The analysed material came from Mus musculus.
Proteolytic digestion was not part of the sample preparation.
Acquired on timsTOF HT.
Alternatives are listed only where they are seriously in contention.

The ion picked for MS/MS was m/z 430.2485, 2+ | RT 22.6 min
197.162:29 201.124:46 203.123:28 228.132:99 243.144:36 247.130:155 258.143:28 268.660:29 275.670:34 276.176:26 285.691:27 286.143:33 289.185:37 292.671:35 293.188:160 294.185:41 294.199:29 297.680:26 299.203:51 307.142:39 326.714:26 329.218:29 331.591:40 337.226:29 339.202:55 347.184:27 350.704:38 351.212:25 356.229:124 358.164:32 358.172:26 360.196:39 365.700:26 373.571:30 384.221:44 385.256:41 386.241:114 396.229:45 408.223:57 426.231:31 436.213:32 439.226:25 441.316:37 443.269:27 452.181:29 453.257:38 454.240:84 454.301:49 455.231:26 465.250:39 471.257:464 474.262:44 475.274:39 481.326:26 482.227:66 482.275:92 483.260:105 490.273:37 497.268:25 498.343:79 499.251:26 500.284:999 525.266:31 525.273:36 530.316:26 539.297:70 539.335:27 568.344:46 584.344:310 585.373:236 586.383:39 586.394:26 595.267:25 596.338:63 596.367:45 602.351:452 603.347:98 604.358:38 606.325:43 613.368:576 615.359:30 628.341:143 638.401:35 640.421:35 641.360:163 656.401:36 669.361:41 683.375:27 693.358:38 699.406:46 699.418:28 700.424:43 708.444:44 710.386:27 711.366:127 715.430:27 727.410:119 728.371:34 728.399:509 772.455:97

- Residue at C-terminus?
  L/I (leucine or isoleucine).

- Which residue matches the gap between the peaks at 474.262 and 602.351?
  The spacing comes out at 128.089. That corresponds to lysine (K), residue mass 128.095.

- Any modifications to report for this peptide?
  None.

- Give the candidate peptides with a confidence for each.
  SGIKNLDL (confidence 0.99)

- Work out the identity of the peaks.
  500.284 (b5), 613.368 (b6), 728.399 (b7), 471.257 (internal-KNLD), 602.351 (y5), 584.344 (y5-H2O), 585.373 (a6), 247.130 (y2), 711.366 (b7-NH3), 356.229 (internal-IKN), 386.241 (b4), 483.260 (b5-NH3), 228.132 (internal-NL), 772.455 (y7), 482.275 (b5-H2O), 596.338 (b6-NH3), 474.262 (y4), 243.144 (internal-KN), 292.671 (y5-H2O 2+), 258.143 (b3), 715.430 (y6), 710.386 (b7-H2O)

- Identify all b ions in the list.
  b3, b4, b5, b6 and b7.

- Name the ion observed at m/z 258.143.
  m/z 258.143 represents b3, namely the first 3 residues (SGI), charge 1+.